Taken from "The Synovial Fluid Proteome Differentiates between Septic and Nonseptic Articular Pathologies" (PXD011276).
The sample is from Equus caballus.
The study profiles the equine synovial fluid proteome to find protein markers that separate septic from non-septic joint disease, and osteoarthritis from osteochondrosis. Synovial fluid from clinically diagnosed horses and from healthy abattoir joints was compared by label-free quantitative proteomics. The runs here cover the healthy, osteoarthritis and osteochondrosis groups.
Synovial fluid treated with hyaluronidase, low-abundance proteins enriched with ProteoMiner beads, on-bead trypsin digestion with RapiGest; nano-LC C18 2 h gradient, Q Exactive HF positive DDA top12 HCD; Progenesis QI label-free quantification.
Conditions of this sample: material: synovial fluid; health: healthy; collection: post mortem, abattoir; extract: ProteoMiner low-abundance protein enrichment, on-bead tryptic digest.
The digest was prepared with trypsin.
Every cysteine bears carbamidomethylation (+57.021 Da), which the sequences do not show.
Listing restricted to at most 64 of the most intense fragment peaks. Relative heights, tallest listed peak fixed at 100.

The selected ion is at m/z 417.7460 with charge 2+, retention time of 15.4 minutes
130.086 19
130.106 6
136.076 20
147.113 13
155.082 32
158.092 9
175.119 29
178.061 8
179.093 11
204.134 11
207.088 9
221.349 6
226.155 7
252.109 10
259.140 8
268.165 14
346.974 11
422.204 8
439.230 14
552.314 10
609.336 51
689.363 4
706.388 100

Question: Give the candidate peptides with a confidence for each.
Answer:
1. KPGIYTR (firm, 99%)

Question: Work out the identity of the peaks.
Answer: imm Y at 136.076, int PG at 155.082, y1-NH3 at 158.092, y1 at 175.119, b2 at 226.155, y2-NH3 at 259.140, int PGI at 268.165, y3-NH3 at 422.204, y3 at 439.230, y4 at 552.314, y5 at 609.336, y6-NH3 at 689.363, y6 at 706.388